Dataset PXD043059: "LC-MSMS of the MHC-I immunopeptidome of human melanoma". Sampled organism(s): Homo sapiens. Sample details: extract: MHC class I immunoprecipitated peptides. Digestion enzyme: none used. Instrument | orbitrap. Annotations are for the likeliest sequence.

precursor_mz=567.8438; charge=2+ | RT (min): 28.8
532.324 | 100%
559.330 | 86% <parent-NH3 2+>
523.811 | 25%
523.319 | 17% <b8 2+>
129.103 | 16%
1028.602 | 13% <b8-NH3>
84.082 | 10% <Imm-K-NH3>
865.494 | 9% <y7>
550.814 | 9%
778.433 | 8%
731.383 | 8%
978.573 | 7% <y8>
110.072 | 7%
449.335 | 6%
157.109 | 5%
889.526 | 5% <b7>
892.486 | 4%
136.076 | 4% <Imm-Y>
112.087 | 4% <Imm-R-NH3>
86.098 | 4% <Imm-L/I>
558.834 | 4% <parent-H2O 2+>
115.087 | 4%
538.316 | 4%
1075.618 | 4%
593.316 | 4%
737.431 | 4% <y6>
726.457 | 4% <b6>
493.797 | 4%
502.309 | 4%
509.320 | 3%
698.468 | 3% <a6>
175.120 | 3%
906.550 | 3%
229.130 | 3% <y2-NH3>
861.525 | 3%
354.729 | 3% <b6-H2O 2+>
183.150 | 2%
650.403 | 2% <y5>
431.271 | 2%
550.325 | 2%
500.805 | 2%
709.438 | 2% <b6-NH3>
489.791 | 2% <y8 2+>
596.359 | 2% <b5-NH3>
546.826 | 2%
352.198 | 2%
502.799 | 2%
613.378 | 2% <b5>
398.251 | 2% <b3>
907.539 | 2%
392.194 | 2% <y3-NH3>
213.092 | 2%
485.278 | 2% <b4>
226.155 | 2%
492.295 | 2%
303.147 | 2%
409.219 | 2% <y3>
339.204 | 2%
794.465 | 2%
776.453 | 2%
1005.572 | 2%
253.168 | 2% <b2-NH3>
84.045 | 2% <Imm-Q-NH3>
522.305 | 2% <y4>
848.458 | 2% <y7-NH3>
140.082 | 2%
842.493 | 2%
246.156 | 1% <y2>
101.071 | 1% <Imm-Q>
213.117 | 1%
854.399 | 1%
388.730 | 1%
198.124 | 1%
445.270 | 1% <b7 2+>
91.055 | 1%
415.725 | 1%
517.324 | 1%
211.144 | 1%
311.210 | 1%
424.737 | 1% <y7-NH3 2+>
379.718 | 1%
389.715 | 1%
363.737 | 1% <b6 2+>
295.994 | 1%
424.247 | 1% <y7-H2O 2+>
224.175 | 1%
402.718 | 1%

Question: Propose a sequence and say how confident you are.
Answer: RIQSKLYRA
Confidence in the match: very high, 99%
Lower-ranked matches: none in contention